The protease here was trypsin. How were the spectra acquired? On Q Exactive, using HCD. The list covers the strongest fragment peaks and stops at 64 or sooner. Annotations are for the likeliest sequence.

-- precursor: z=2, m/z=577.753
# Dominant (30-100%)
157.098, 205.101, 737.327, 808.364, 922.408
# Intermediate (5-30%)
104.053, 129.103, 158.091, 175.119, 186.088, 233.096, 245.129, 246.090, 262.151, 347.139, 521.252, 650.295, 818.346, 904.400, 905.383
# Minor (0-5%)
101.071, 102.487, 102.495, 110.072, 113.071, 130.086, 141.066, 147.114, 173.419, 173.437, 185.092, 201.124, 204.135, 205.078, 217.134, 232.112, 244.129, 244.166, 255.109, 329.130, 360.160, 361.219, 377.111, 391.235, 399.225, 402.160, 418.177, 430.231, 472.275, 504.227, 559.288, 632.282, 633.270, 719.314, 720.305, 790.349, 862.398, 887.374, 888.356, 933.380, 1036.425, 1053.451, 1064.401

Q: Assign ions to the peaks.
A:
  104.053 Imm-M
  158.091 y1-NH3
  175.119 y1
  186.088 internal NA
  205.101 a2
  233.096 b2
  246.090 internal MN
  262.151 y2
  329.130 b3-H2O
  347.139 b3
  360.160 y6-H2O++
  361.219 y3
  377.111 internal SEC(+57.02)
  402.160 internal NASE
  418.177 b4
  504.227 y4-NH3
  521.252 y4
  632.282 y5-H2O
  633.270 y5-NH3
  650.295 y5
  719.314 y6-H2O
  720.305 y6-NH3
  737.327 y6
  790.349 y7-H2O
  808.364 y7
  904.400 y8-H2O
  905.383 y8-NH3
  922.408 y8
  1036.425 y9-NH3
  1053.451 y9

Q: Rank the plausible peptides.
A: TMNASEC(+57.02)VSR, 0.99

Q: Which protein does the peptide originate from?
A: Heat shock 70 kDa protein 14 (HSP70-14, Q9S7C0), residues 362 to 371 (shared; other genes: 7).

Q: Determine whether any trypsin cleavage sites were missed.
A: No missed sites.